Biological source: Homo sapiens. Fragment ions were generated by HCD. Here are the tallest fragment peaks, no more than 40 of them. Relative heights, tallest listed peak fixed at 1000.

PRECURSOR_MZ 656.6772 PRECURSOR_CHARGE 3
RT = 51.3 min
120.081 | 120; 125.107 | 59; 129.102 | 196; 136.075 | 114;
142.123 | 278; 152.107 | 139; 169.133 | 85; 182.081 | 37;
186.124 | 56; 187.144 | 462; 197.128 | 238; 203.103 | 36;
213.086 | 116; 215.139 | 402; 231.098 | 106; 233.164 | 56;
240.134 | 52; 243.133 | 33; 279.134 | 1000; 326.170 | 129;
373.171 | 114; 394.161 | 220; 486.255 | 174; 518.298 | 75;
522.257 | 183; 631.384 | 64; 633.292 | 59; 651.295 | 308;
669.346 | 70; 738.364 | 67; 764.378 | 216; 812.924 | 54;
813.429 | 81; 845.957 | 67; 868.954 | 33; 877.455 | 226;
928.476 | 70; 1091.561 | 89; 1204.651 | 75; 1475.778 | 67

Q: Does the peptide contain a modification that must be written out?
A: Negative.

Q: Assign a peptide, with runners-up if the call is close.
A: LTETELKFELLEKDPY
How sure: very high, 99%
Other candidates: nothing close

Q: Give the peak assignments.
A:
120.081 → Imm-F
136.075 → Imm-Y
182.081 → y1
187.144 → a2
197.128 → b2-H2O
203.103 → int(TE-CO)
213.086 → int(DP)
215.139 → b2
231.098 → int(TE)
243.133 → int(EL)
279.134 → y2
326.170 → b3-H2O
373.171 → int(EKD)
394.161 → y3
486.255 → int(LEKD)
518.298 → int(ELKF)
522.257 → y4
633.292 → y5-H2O
651.295 → y5
669.346 → b6-H2O
764.378 → y6
812.924 → y13++
813.429 → y13++ isotope
877.455 → y7
1091.561 → b9
1204.651 → b10

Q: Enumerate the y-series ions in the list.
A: y1, y2, y3, y4, y5, y6, y7 and y13.

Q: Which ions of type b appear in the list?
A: b2, b9 and b10.

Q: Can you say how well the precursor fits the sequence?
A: The calculated m/z equals 656.6786; accordingly, the error equals -2.1 ppm.